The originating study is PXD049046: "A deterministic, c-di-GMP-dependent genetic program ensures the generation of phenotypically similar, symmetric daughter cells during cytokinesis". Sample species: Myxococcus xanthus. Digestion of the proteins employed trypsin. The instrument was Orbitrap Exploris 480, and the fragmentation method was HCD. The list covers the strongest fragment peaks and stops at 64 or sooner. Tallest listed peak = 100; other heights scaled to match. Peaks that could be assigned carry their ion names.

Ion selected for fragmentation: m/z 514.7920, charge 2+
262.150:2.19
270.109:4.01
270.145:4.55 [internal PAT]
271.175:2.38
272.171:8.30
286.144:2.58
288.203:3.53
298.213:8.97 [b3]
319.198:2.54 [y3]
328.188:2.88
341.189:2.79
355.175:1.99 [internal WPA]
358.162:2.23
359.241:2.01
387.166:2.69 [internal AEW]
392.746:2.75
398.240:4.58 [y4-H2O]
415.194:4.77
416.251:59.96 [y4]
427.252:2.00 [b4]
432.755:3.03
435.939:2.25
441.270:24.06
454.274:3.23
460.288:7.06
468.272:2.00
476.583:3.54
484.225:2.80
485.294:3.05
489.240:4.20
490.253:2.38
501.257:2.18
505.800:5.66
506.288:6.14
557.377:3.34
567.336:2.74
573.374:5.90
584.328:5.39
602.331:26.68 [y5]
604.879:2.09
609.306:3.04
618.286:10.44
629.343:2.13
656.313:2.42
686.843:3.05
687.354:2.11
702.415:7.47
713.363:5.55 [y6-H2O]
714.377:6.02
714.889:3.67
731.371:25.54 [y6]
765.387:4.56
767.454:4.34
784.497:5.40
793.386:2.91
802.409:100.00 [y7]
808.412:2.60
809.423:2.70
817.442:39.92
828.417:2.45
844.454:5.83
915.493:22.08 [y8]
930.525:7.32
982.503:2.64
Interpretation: LLAEWPATK (prob. 0.99)
Calculated monoisotopic mass: 1027.5702 Da; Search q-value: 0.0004; From protein: Fused isobutyryl-CoA mutase (icmF, A0A7Y4MQV6); Position in protein: 530-538; Protein's organism: Myxococcus xanthus
Looks chimeric with: VLDELTLAR, 2+, precursor 515.30. Ions: b3 (328.188); y3 (359.241); y4 (460.288); y5 (573.374); y6 (702.415); y7 (817.442); y8 (930.525)